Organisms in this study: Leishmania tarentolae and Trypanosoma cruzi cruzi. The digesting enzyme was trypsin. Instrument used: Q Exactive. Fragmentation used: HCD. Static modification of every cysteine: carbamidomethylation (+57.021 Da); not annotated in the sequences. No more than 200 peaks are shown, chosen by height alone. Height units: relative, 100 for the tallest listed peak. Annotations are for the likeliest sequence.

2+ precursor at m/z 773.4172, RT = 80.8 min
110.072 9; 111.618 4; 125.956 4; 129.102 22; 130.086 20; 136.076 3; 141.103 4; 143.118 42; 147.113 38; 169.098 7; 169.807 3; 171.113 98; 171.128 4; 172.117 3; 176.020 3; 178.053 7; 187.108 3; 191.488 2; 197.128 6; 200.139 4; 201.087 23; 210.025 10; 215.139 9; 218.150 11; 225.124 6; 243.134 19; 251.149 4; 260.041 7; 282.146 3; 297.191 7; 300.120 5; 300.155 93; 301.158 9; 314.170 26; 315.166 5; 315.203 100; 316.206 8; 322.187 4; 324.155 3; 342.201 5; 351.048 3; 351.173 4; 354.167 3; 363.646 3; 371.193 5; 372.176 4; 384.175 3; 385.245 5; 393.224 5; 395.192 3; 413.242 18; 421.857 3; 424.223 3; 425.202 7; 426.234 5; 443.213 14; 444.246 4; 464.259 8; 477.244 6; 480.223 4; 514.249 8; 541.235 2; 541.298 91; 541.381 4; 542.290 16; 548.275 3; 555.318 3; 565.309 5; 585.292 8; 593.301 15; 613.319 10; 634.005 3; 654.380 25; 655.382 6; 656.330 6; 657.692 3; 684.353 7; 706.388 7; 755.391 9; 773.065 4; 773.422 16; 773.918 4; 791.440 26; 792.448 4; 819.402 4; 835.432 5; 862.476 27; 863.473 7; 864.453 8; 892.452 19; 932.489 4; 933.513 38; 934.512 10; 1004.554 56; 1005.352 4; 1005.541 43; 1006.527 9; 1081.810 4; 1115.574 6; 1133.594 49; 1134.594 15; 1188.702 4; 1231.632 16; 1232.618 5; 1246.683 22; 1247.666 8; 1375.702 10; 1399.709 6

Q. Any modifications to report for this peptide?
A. No.

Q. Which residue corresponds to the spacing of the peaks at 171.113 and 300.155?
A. A residue mass of 129.043, that of glutamate (E), matches the observed gap of 129.042.

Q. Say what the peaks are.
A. y1 = 147.11 | y2 = 218.15 | y3 = 315.20 | y4 = 444.25 | y5 = 541.30 | y6 = 654.38 | y7 = 791.44 | y8 = 862.48 | y9 = 933.51 | y10 = 1004.55 | y11 = 1133.59 | y12 = 1246.68 | b2 = 171.11 | b3 = 300.16 | b4 = 413.24 | b6 = 613.32 | b7 = 684.35 | b8 = 755.39 | b9 = 892.45 | b10 = 1005.54 | b12 = 1231.63 | b14 = 1399.71 | y1-H2O = 129.10 | y1-NH3 = 130.09 | y2-H2O = 200.14 | y3-H2O = 297.19 | y4-H2O = 426.23 | y11-H2O = 1115.57 | b3-H2O = 282.15 | a2 = 143.12 | a4 = 385.25 | a9 = 864.45 | parent^2 = 773.42 | internal-PA-CO = 141.10 | internal-PA = 169.10 | internal-AE = 201.09 | internal-EL-CO = 215.14 | internal-EL-H2O = 225.12 | internal-EL = 243.13 | internal-HL = 251.15 | internal-AEL = 314.17 | internal-AHL = 322.19 | internal-PEP = 324.16 | internal-ELE-H2O = 354.17 | internal-ELE = 372.18 | internal-AAHL = 393.22 | internal-PEPA = 395.19 | internal-AELE = 443.21 | internal-HLPE = 477.24 | imm H = 110.07 | b2 13C = 172.12 | b3 13C = 301.16 | y3 13C = 316.21 | y6 13C = 655.38 | parent^2 13C = 773.92 | y7 13C = 792.45 | y8 13C = 863.47 | y9 13C = 934.51 | y11 13C = 1134.59

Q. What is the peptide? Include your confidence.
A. {"VAELEAAAHLPEPAK": 0.99}

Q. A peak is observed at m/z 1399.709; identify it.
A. The signal at m/z 1399.709 corresponds to b14, namely the first 14 residues (VAELEAAAHLPEPA), charge 1+.

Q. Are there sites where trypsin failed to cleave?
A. Count: 0.